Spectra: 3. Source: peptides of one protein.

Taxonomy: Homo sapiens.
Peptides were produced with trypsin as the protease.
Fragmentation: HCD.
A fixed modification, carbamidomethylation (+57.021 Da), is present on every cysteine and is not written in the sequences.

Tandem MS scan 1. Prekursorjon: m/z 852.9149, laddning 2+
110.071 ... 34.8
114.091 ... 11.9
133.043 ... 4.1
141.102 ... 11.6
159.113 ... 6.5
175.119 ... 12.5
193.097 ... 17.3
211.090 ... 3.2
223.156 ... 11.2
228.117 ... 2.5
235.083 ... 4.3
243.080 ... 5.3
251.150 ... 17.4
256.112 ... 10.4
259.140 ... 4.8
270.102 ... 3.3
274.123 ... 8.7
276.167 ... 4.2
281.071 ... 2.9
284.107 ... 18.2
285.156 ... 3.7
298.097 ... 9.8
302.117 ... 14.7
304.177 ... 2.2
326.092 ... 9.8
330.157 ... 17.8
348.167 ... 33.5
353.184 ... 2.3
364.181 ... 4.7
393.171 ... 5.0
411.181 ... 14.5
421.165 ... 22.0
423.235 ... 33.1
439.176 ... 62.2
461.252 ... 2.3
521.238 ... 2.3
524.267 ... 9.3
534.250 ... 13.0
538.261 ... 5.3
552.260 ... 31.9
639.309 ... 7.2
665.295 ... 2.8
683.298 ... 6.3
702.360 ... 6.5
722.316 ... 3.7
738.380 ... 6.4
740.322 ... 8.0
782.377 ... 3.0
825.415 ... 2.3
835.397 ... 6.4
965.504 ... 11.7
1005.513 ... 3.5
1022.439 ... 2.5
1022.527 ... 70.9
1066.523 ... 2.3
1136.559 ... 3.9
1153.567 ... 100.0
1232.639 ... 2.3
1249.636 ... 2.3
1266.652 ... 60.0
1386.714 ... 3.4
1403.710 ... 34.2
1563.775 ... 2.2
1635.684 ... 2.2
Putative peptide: [+42.0106]-VCHLMGINVTDFTR (99%)
Annotated peaks:
m/z 110.071: imm. H
m/z 114.091: a1
m/z 133.043: imm. C(cam)
m/z 175.119: y1
m/z 223.156: int(HL-CO)
m/z 251.150: int(HL)
m/z 259.140: y2-NH3
m/z 270.102: int(CH-CO)
m/z 274.123: a2
m/z 276.167: y2
m/z 284.107: b2-H2O
m/z 285.156: int(GIN)
m/z 298.097: int(CH)
m/z 302.117: b2
m/z 411.181: a3
m/z 421.165: b3-H2O
m/z 423.235: y3
m/z 439.176: b3
m/z 521.238: y4-NH3
m/z 524.267: a4
m/z 534.250: b4-H2O
m/z 538.261: y4
m/z 552.260: b4
m/z 639.309: y5
m/z 665.295: b5-H2O
m/z 683.298: b5
m/z 702.360: y12^2
m/z 722.316: b6-H2O
m/z 738.380: y6
m/z 740.322: b6
m/z 782.377: y13^2
m/z 835.397: b7-H2O
m/z 965.504: y8
m/z 1022.527: y9
m/z 1066.523: b9
m/z 1153.567: y10
m/z 1249.636: y11-NH3
m/z 1266.652: y11
m/z 1403.710: y12

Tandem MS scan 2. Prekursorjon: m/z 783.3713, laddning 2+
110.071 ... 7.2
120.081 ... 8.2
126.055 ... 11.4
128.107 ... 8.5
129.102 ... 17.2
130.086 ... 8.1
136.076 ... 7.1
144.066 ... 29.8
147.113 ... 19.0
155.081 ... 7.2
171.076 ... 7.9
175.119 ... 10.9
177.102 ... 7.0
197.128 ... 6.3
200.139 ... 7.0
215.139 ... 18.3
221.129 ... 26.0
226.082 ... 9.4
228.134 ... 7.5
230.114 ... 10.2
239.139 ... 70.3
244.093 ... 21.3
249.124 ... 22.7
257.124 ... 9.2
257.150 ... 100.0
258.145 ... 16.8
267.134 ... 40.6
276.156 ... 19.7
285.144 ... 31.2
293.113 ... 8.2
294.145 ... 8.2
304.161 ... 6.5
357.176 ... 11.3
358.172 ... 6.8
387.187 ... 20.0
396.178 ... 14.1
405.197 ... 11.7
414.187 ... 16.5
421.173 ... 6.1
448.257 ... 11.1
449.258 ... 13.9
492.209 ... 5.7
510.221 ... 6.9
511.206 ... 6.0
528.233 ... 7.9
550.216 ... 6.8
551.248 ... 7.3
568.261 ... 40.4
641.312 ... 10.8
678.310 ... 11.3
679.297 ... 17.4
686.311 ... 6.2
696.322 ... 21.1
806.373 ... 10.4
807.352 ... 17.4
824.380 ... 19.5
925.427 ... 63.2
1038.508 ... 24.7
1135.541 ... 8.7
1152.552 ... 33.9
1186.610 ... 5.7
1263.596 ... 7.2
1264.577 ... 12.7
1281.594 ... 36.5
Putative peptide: [+42.0106]-EIENLTQQYEEK (99%)
Annotated peaks:
m/z 129.102: y1-H2O
m/z 130.086: y1-NH3
m/z 136.076: imm. Y
m/z 144.066: a1
m/z 147.113: y1
m/z 197.128: int(LT-H2O)
m/z 200.139: int(NL-CO)
m/z 215.139: int(LT)
m/z 226.082: int(EN-H2O)
m/z 228.134: int(NL)
m/z 230.114: int(TQ)
m/z 244.093: int(EN)
m/z 257.124: int(QQ)
m/z 257.150: a2
m/z 258.145: y2-H2O
m/z 267.134: b2-H2O
m/z 276.156: y2
m/z 285.144: b2
m/z 293.113: int(YE)
m/z 357.176: int(IEN)
m/z 358.172: int(TQQ)
m/z 387.187: y3-H2O
m/z 396.178: b3-H2O
m/z 405.197: y3
m/z 414.187: b3
m/z 421.173: int(QYE)
m/z 510.221: b4-H2O
m/z 511.206: b4-NH3
m/z 528.233: b4
m/z 550.216: int(QYEE)
m/z 568.261: y4
m/z 641.312: b5
m/z 678.310: y5-H2O
m/z 679.297: y5-NH3
m/z 696.322: y5
m/z 806.373: y6-H2O
m/z 807.352: y6-NH3
m/z 824.380: y6
m/z 925.427: y7
m/z 1038.508: y8
m/z 1152.552: y9
m/z 1263.596: y10-H2O
m/z 1264.577: y10-NH3
m/z 1281.594: y10

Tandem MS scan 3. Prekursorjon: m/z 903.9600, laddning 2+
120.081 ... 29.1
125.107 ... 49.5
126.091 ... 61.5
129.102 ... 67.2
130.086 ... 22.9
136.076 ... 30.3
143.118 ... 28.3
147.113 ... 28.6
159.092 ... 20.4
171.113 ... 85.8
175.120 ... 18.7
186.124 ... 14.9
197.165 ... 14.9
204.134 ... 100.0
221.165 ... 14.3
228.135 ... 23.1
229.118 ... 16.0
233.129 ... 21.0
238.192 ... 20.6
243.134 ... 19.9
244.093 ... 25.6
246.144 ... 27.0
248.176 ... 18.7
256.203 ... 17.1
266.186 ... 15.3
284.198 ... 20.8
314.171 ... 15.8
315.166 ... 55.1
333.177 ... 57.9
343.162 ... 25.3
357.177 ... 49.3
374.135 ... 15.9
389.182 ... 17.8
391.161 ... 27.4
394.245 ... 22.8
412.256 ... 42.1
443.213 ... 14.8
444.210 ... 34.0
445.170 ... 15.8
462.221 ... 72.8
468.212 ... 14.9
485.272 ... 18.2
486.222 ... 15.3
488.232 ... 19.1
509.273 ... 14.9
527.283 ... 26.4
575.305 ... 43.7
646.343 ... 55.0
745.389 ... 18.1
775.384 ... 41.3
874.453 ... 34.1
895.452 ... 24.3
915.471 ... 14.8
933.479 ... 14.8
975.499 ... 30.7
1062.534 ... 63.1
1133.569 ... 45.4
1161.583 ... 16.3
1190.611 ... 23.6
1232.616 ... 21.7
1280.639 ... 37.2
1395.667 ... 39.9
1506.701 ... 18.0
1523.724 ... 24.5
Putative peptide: [+42.0106]-KLQDFASTVEALEEGK (99%)
Annotated peaks:
m/z 120.081: imm. F
m/z 129.102: y1-H2O
m/z 130.086: y1-NH3
m/z 143.118: a1
m/z 147.113: y1
m/z 171.113: b1
m/z 186.124: y2-H2O
m/z 204.134: y2
m/z 229.118: int(VE)
m/z 243.134: int(LE)
m/z 244.093: int(QD)
m/z 256.203: a2
m/z 266.186: b2-H2O
m/z 284.198: b2
m/z 314.171: int(EAL)
m/z 315.166: y3-H2O
m/z 333.177: y3
m/z 357.177: int(LQD)
m/z 391.161: int(QDF)
m/z 394.245: b3-H2O
m/z 412.256: b3
m/z 443.213: int(EALE)
m/z 444.210: y4-H2O
m/z 462.221: y4
m/z 509.273: b4-H2O
m/z 527.283: b4
m/z 575.305: y5
m/z 646.343: y6
m/z 745.389: b6
m/z 775.384: y7
m/z 874.453: y8
m/z 895.452: precursor-NH3^2
m/z 975.499: y9
m/z 1062.534: y10
m/z 1133.569: y11
m/z 1161.583: b10
m/z 1232.616: b11
m/z 1280.639: y12
m/z 1395.667: y13
m/z 1506.701: y14-NH3
m/z 1523.724: y14

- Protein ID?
  Myosin-11 (MYH11, P35749).